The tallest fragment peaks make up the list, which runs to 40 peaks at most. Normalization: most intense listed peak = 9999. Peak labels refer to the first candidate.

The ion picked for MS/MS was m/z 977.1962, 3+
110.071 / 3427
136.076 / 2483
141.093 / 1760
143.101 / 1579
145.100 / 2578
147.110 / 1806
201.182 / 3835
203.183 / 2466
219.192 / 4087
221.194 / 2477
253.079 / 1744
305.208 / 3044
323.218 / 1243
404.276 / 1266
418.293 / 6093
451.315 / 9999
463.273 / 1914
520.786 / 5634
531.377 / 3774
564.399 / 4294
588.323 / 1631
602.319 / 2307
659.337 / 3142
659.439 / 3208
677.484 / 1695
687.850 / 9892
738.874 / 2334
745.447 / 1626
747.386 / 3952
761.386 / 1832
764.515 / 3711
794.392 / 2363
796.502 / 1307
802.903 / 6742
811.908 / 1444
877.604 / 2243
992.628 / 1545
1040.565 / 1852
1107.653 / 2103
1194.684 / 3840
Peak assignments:
m/z 451.315: y1
m/z 687.850: b9(2+)
m/z 802.903: b11-H2O(2+)
m/z 418.293: b1
m/z 520.786: b6(2+)
m/z 564.399: y2
m/z 1194.684: y8
m/z 531.377: b2
m/z 764.515: y4
m/z 110.071: imm. H
m/z 659.439: b3
m/z 659.337: b8(2+)
m/z 136.076: imm. Y
m/z 602.319: b7(2+)
m/z 877.604: y5
m/z 1107.653: y7
m/z 463.273: b5(2+)
m/z 1040.565: b6
m/z 761.386: b10(2+)
m/z 677.484: y3
m/z 992.628: y6
m/z 811.908: b11(2+)
m/z 796.502: b4
Potential peptides:
* (itraq8)-IIQHEDYNGFTISN(deam)DISLLK(itraq8)	50%
* (itraq8)-IIQHEDYNGFTLSN(deam)DISLLK(itraq8)	50%
These differ only by I and L, which have the same mass.
Observed mass: 2928.567 Da

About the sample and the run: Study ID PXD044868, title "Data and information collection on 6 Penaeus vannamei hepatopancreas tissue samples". The sample was obtained from Penaeus vannamei. Experimental condition: material: hepatopancreas; treatment: white spot syndrome virus infection; time: 12 h post infection. Protease used: trypsin. The spectra were recorded on Q Exactive HF.